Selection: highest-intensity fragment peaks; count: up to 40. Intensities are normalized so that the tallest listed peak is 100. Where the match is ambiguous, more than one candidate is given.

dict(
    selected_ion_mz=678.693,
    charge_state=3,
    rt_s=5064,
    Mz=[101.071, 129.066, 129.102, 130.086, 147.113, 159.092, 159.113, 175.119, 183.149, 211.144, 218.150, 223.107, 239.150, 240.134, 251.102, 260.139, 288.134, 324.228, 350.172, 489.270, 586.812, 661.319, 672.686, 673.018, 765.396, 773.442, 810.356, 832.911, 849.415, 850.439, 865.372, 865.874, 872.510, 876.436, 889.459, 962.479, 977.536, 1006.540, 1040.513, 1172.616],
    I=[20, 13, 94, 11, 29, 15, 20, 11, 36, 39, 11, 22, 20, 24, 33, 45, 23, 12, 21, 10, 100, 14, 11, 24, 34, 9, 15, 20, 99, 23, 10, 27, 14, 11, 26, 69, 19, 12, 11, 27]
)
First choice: QKLTDADWVKPYEELAK
Assignment confidence: high
Runners-up: none in contention
PTMs: none
Formula: C93H144N22O29
Explained intensity: 32%
Bond coverage: 5 of 16
Observed mass: 2033.057 Da
Stretches of unproven order: Q1-K2, T4-V9, K10-L15
Peak assignments:
101.071 → a1
129.102 → y1-H2O
130.086 → y1-NH3
147.113 → y1
159.092 → immonium W
218.150 → y2
239.150 → b2-H2O
240.134 → b2-NH3
489.270 → y8++
672.686 → p-H2O+++
673.018 → p-NH3+++
832.911 → y14++
889.459 → y15++
977.536 → y8
1040.513 → b9-NH3

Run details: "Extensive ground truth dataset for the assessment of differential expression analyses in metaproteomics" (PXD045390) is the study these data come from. Enzymatic digestion was performed using trypsin. Instrument used: Orbitrap Exploris 480. Fragmentation used: HCD.